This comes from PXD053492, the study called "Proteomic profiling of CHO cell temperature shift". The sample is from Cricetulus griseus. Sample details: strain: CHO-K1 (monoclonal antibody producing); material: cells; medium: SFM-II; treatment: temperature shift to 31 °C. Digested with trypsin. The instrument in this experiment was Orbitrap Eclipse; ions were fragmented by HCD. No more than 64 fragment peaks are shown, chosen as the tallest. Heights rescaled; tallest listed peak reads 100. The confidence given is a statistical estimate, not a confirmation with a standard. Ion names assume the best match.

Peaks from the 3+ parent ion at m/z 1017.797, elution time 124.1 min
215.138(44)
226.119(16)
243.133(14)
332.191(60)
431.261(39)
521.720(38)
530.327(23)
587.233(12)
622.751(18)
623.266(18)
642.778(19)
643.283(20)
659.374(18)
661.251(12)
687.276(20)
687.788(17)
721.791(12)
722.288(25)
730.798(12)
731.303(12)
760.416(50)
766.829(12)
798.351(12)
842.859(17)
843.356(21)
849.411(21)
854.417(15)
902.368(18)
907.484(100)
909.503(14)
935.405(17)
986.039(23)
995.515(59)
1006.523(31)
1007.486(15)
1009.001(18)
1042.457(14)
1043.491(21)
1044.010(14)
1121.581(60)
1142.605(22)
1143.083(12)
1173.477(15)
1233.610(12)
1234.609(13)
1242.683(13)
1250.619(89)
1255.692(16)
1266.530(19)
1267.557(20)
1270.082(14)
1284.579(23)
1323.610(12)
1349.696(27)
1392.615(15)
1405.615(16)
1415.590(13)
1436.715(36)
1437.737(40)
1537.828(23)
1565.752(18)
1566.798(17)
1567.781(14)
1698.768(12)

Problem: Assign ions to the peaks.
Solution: 332.191 (y3+ +GQK), 431.261 (y4+ +V), 530.327 (y5+ +V), 659.374 (y6+ +E), 760.416 (y7+ +T), 907.484 (y8+ +F), 1121.581 (y10+ +DV), 1250.619 (y11+ +E), 1349.696 (y12+ +V), 1436.715 (y13+ +S), 1565.752 (y14+ +E), 243.133 (b2+ +EL), 854.417 (b7+), 642.778 (b11++), 1415.590 (b12+ +M), 1233.610 (y11-NH3+), 1266.530 (b11-H2O+), 842.859 (b15-H2O++), 215.138 (a2+), 226.119 (int(PQ)), 643.283 (b11++ isotope), 843.356 (b15-H2O++ isotope), 1234.609 (y11-NH3+ isotope)

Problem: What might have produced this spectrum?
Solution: ELPQKEEGEEDMAESVEDVFTEVVGQK (0.99)